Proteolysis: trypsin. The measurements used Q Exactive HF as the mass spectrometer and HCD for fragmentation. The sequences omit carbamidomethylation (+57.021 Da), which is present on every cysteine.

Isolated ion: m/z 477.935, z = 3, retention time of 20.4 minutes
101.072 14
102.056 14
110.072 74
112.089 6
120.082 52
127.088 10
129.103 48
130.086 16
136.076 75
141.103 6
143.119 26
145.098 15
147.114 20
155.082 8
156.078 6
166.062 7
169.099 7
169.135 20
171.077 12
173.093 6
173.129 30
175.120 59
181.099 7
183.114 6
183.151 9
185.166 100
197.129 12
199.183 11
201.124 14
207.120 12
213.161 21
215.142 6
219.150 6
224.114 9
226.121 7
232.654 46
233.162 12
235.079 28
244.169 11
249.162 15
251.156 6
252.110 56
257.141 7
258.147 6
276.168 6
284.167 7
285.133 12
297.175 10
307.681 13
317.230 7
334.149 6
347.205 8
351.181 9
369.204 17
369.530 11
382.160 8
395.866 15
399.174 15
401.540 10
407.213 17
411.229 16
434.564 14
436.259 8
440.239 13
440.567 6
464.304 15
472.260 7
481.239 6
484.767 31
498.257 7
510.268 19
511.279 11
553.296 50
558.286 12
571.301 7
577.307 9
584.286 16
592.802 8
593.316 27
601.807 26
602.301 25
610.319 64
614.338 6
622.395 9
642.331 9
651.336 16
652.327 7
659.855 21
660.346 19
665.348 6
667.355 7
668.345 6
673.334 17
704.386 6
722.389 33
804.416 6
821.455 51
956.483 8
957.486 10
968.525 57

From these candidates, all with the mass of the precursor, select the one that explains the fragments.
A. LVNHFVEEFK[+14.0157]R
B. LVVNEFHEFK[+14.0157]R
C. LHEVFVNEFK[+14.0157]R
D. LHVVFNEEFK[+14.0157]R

Choice A (LVNHFVEEFK[+14.0157]R). The number of matched b and y ions is 15 for A, 9 for B, 7 for C and 8 for D.

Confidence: probable
Peak identities: y1 +R 175.120 | y2 +K[+14.0157] 317.230 | y3 +F 464.304 | y3 2+ 232.654 | y4 2+ +E 297.175 | y5 +E 722.389 | y6 +V 821.455 | y6 2+ 411.229 | y7 +F 968.525 | y7 2+ 484.767 | y8 2+ +H 553.296 | y9 2+ +N 610.319 | y9 3+ 407.213 | y10 2+ +V 659.855 | y10 3+ 440.239 | b2 +LV 213.161 | b9 2+ 558.286 | y9-NH3 2+ 601.807 | y10-NH3 2+ 651.336 | a2 185.166 | prec-NH3 3+ 472.260 | internal-NH-CO 224.114 | internal-NH 252.110 | internal-VNH 351.181 | immonium E 102.056 | immonium H 110.072 | immonium R-NH3 112.089 | immonium F 120.082